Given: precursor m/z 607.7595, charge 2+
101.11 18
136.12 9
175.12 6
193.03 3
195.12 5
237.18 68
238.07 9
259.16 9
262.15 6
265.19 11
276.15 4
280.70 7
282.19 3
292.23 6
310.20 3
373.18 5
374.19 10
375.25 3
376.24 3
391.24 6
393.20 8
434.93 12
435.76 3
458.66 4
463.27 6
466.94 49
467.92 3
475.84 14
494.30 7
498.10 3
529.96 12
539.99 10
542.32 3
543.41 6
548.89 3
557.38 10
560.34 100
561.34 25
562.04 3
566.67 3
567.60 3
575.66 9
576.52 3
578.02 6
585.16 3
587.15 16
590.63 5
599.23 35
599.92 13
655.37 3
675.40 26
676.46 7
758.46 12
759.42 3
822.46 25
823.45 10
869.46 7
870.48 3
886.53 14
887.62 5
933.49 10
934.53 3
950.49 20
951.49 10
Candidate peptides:
* TYQM[Oxidation]DPSNSR | near certain, 99%
Mods: oxidation on M4
Chemical formula: C48H75N15O20S
Monoisotopic mass: 1213.5034 Da
Share of listed intensity explained: 66%
From protein: Delta-aminolevulinic acid dehydratase (PBGS, S8F7E9)
Residues: 540-549
Organism: Toxoplasma gondii
Order taken from the database: S7-N8
Fragment annotation: 175.12 -> y1, 262.15 -> y2, 463.27 -> y4, 560.34 -> y5, 280.70 -> y5++, 675.40 -> y6, 822.46 -> y7, 950.49 -> y8, 475.84 -> y8++, 557.38 -> y9++, 265.19 -> b2, 393.20 -> b3, 655.37 -> b5, 542.32 -> y5-H2O, 543.41 -> y5-NH3, 933.49 -> y8-NH3, 466.94 -> y8-H2O++, 237.18 -> a2, 599.23 -> prec-H2O++, 136.12 -> Imm-Y, 561.34 -> y5 M+1, 676.46 -> y6 M+1, 823.45 -> y7 M+1, 934.53 -> y8-NH3 M+1, 951.49 -> y8 M+1

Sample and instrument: This sample is of Toxoplasma gondii origin. Peptides were produced with trypsin as the protease. Source instrument: Orbitrap Eclipse. Fragment masses are of low resolution, good to about 0.5 m/z.